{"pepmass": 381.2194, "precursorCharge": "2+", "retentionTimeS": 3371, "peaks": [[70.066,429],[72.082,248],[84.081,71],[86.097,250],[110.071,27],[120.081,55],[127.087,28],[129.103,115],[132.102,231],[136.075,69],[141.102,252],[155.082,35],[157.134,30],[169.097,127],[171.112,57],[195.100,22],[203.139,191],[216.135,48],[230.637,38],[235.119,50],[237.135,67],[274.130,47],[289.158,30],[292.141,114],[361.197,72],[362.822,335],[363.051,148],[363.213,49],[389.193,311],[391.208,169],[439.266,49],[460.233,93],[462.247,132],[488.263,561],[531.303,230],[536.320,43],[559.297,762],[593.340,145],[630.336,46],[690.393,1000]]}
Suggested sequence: APGPHVAL
Conf.: very strong, 99%
Molecular formula: C35H56N10O9
Matched intensity: 81%
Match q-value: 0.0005
Source protein: Ankyrin repeat domain-containing protein 9 (ANKRD9, Q96BM1)
Protein positions: 112-119
Taxon: Homo sapiens
Residues the ladder does not order: none
Marked peaks:
70.066 → immonium P
72.082 → immonium V
86.097 → immonium L/I
110.071 → immonium H
127.087 → int. PG-CO
132.102 → y1
141.102 → a2
155.082 → int. PG
169.097 → b2
171.112 → int. VA
203.139 → y2
235.119 → int. PH
237.135 → int. HV
292.141 → int. GPH
389.193 → int. PGPH
391.208 → int. GPHV
439.266 → y4
460.233 → b5
488.263 → int. PGPHV
531.303 → a6
536.320 → y5
559.297 → b6
593.340 → y6
630.336 → b7
690.393 → y7

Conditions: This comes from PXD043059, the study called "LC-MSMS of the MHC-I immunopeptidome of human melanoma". Species of origin: Homo sapiens. Digestion protocol: none (no protease). The peptides were measured on orbitrap.